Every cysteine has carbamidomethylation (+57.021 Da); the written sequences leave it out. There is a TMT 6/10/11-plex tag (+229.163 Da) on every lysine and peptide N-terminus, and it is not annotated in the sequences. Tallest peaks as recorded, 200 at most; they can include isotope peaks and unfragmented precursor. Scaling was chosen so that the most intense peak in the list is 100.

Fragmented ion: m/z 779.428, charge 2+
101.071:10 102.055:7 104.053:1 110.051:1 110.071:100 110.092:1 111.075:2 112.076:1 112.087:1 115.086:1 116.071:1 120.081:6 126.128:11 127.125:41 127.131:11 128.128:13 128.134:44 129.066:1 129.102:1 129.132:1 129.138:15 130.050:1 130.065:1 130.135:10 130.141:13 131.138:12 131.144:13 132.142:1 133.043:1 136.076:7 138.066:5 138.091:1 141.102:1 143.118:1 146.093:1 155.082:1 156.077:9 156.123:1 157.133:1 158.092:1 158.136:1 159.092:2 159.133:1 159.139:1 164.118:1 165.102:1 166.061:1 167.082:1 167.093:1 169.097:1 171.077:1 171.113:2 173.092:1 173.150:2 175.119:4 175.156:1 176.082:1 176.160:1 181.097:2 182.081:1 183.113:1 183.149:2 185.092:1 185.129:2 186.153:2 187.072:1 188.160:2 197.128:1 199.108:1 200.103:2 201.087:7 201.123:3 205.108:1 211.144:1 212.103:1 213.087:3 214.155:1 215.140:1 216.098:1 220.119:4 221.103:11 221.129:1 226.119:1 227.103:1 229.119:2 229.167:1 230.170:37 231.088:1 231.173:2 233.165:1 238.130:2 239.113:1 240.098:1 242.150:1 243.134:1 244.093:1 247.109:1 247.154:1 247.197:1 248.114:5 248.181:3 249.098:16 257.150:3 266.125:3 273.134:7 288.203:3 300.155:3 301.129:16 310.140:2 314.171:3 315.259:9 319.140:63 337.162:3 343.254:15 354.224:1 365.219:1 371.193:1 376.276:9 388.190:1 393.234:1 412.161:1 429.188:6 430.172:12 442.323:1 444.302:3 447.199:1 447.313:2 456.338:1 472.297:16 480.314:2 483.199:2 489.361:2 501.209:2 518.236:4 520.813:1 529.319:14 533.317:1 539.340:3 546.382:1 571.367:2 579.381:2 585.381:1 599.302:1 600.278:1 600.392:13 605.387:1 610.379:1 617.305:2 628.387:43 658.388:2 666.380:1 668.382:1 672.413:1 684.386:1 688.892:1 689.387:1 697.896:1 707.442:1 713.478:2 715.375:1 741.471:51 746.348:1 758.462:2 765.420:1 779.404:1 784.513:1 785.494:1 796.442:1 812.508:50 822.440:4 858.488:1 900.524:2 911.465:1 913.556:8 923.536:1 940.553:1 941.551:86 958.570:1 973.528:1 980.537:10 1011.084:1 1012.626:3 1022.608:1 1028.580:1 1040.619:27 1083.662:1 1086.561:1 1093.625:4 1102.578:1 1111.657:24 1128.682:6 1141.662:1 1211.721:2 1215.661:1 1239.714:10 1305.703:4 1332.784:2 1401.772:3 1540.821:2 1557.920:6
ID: LEGVLAEVAQHY, probability 99%
Modified residues: only the fixed ones | Share of listed intensity explained: 79% | Backbone bonds with an ion: 11 of 11 | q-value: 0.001 | Protein match: Ras GTPase-activating-like protein IQGAP1 (IQGAP1, P46940) | Species: Homo sapiens | Cleavage: one end was not made by the enzyme | Order not shown by the fragments: none
Peak labels:
101.071,imm Q
102.055,imm E
110.071,imm H
111.075,imm H M+1
126.128,reporter
127.125,reporter
127.131,reporter
128.128,reporter
128.134,reporter
129.132,reporter
129.138,reporter
130.135,reporter
130.141,reporter
131.138,reporter
131.144,reporter
132.142,reporter M+1
136.076,imm Y
143.118,int. VA-CO
157.133,int. LA-CO
171.113,int. VA
173.092,int. AE-CO
182.081,y1
185.129,int. LA
187.072,int. EG
200.103,int. AQ
201.087,int. AE
201.123,int. EV-CO
229.119,int. EV
230.170,intact tag
231.173,intact tag M+1
238.130,int. QH-CO
266.125,int. QH
300.155,int. AEV
301.129,y2-H2O
314.171,int. LAE
315.259,a1
319.140,y2
337.162,int. AQH
343.254,b1
371.193,int. AEVA
429.188,y3-H2O
430.172,y3-NH3
444.302,a2
447.199,y3
472.297,b2
501.209,y4-NH3
518.236,y4
529.319,b3
599.302,y11-H2O²⁺
600.278,y5-NH3
600.392,a4
610.379,b4-H2O
617.305,y5
628.387,b4
688.892,b11²⁺
713.478,a5
741.471,b5
746.348,y6
784.513,a6
812.508,b6
913.556,a7
923.536,b7-H2O
941.551,b7
1012.626,a8
1022.608,b8-H2O
1040.619,b8
1083.662,a9
1086.561,y10
1111.657,b9
1211.721,a10
1239.714,b10

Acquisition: Organism(s): Homo sapiens. Conditions of this sample: material: esophageal biopsy; multiplexed: Barrett's esophagus, paired adjacent normal and non-Barrett's control biopsies. The enzyme used for digestion was trypsin. The data come from Q Exactive HF-X. Fragment m/z values are singly charged equivalents where a charge could be assigned, and as recorded otherwise.